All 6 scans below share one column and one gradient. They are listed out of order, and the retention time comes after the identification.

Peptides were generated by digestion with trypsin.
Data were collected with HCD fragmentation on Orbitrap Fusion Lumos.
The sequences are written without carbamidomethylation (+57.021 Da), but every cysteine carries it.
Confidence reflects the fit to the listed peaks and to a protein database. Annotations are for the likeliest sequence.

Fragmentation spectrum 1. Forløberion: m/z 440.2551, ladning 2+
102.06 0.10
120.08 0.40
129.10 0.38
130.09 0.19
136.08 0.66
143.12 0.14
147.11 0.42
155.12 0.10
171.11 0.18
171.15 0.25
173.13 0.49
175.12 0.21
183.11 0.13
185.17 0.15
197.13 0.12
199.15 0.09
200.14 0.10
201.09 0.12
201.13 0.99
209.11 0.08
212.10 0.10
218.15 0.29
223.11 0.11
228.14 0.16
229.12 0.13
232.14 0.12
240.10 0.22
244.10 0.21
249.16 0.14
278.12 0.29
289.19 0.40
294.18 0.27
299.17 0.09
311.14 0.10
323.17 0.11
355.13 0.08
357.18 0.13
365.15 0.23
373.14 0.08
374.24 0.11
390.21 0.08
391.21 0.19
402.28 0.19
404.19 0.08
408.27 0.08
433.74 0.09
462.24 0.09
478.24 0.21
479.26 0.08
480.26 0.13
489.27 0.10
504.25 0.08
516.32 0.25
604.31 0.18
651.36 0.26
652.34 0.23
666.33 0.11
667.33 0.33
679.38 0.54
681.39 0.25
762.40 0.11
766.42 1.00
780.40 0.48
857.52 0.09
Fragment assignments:
129.10 y1-H2O+
130.09 y1-NH3+
136.08 Imm-Y
147.11 y1+
173.13 a2+
183.11 b2-H2O+
200.14 y2-H2O+
201.13 b2+
218.15 y2+
228.14 internal-NL
278.12 internal-YN
289.19 y3+
299.17 internal-NLA
365.15 internal-SYN
402.28 y4+
462.24 internal-YNLA
478.24 b4+
516.32 y5+
679.38 y6+
766.42 y7+
Peptide: LSYNLAAK (confidence 99%)
Retention time: 43.3 min

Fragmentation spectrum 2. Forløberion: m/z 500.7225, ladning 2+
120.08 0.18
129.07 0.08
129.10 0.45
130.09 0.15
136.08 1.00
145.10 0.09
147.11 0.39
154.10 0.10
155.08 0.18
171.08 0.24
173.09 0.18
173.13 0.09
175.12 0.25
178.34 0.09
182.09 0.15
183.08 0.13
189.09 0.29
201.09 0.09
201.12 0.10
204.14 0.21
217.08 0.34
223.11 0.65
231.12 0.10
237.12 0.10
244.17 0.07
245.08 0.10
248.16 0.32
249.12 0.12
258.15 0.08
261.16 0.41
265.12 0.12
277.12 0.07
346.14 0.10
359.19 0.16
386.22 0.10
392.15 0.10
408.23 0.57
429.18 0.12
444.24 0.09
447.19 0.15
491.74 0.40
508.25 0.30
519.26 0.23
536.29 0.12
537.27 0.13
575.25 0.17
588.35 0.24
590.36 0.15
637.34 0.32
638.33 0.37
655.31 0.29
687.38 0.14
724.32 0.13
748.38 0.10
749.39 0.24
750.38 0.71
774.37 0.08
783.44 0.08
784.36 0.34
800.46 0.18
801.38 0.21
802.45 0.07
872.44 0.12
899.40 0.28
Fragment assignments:
120.08 Imm-F
129.10 y1-H2O+
130.09 y1-NH3+
147.11 y1+
189.09 a2+
217.08 b2+
248.16 y2+
359.19 y3-H2O+
508.25 y4+
655.31 y5+
784.36 y6+
899.40 y7+
Peptide: TDEFMETK (confidence 99%)
Retention time: 35.1 min

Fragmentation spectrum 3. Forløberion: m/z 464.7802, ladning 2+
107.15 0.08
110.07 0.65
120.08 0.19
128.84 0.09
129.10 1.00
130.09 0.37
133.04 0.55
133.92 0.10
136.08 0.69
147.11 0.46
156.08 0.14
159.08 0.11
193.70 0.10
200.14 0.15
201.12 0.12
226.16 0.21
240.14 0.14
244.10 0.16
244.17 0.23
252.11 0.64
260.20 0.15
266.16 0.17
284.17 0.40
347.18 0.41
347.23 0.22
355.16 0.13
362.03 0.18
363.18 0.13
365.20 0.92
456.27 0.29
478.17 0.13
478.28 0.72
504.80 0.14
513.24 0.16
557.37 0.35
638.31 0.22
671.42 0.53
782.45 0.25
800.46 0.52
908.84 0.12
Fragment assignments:
129.10 y1-H2O+
130.09 y1-NH3+
147.11 y1+
240.14 b2-H2O+
260.20 y2+
347.23 y3+
355.16 b3-NH3+
456.27 prec-NH3++
557.37 y5+
671.42 y6+
782.45 b7+
800.46 y7+
Peptide: KENPLSLK (confidence 99%)
Retention time: 27.1 min

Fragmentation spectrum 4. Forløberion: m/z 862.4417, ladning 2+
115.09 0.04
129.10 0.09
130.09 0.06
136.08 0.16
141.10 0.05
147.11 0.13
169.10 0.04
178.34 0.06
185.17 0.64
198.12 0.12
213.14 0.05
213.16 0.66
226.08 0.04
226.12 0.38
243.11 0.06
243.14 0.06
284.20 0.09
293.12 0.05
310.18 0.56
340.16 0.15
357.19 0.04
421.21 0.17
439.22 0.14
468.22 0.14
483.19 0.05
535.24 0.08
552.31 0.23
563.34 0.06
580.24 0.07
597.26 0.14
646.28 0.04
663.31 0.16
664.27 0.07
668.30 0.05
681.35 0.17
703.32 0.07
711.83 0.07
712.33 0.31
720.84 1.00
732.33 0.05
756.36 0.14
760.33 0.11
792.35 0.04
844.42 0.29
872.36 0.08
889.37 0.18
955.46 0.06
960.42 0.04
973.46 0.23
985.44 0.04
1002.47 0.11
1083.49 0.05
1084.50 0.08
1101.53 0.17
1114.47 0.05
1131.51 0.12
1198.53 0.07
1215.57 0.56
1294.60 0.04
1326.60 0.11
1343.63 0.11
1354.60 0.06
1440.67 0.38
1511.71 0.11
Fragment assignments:
129.10 y1-H2O+
130.09 y1-NH3+
136.08 Imm-Y
141.10 internal-AP-CO
147.11 y1+
169.10 internal-AP
185.17 a2+
198.12 internal-PQ-CO
213.16 b2+
226.12 internal-PQ
243.11 internal-QN
243.14 internal-EL
284.20 b3+
293.12 internal-EY
310.18 y2+
340.16 internal-PQN
421.21 y3-H2O+
439.22 y3+
468.22 internal-PQNQ
552.31 y4+
663.31 y10-H2O++
681.35 y5+
711.83 y11-H2O++
712.33 y11-NH3++
720.84 y11++
756.36 y12++
760.33 internal-PQNQEY
844.42 y6+
955.46 y7-H2O+
973.46 y7+
1083.49 y8-H2O+
1084.50 y8-NH3+
1101.53 y8+
1198.53 y9-NH3+
1215.57 y9+
1326.60 y10-NH3+
1343.63 y10+
1440.67 y11+
1511.71 y12+
Peptide: VIAPQNQEYELEYK (confidence 99%)
Retention time: 52.7 min

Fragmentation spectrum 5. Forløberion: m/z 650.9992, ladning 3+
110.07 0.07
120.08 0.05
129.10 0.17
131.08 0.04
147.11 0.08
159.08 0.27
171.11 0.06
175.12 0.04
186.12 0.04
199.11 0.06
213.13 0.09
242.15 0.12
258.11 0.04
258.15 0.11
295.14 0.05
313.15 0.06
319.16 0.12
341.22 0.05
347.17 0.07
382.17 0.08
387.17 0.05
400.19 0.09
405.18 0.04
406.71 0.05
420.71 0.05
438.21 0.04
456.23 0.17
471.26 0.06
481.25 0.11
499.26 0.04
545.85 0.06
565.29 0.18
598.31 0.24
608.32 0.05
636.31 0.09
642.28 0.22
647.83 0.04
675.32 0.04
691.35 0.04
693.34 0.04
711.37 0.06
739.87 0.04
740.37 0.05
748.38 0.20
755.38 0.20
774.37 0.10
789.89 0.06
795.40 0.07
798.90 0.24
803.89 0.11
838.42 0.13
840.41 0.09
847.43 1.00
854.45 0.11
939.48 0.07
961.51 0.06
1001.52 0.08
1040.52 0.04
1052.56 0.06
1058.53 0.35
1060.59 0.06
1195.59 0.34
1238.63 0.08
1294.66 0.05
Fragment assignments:
110.07 Imm-H
120.08 Imm-F
129.10 y1-H2O+
131.08 a2+
147.11 y1+
159.08 b2+
171.11 internal-IG
199.11 internal-PT
258.15 b3+
295.14 internal-PTN-H2O
313.15 internal-PTN
319.16 y3+
400.19 internal-PTNS
438.21 y4-H2O+
456.23 y4+
565.29 y16+++
598.31 y11++
636.31 internal-PTNSVH
642.28 y6+
647.83 y12++
691.35 y13++
739.87 b15-NH3++
740.37 b15-NH3++ 13C
748.38 b15++
755.38 y7+
789.89 y15-H2O++
798.90 y15++
838.42 y16-H2O++
847.43 y16++
854.45 y8+
1001.52 y9+
1040.52 y10-H2O+
1058.53 y10+
1195.59 y11+
1294.66 y12+
Peptide: TGVPTNSVHGFVIGEHGDK (confidence 99%)
Retention time: 47.1 min

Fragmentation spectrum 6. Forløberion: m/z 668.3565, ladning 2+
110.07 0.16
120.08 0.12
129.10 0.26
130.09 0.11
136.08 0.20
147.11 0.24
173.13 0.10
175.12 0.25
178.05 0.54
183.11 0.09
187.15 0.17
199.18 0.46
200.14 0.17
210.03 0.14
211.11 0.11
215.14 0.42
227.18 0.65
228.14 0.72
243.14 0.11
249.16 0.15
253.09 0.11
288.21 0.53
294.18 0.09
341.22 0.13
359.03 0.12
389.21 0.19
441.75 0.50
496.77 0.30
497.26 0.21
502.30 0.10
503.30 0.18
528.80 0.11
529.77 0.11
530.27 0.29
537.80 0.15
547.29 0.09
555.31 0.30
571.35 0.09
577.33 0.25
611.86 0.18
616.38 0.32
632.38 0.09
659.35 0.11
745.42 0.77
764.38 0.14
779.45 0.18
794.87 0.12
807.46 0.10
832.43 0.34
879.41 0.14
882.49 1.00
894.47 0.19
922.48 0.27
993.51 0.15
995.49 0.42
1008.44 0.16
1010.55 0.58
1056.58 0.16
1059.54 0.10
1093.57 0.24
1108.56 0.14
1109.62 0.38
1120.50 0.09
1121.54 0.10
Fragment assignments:
129.10 y1-H2O+
130.09 y1-NH3+
136.08 Imm-Y
147.11 y1+
200.14 a2+
211.11 b2-NH3+
228.14 b2+
341.22 b3+
389.21 y3+
502.30 y4+
659.35 prec-H2O++
832.43 y7+
995.49 y8+
1108.56 y9+
Peptide: INIYSNEINQK (confidence 99%)
Likely also present: LLVQHEINTLR, charge 2, m/z 668.39; its peaks: y1+ 175.12, b2+ 227.18, y2+ 288.21, y4+ 503.30, y5+ 616.38, y6+ 745.42, y7+ 882.49, y8+ 1010.55, y9+ 1109.62
Retention time: 47.7 min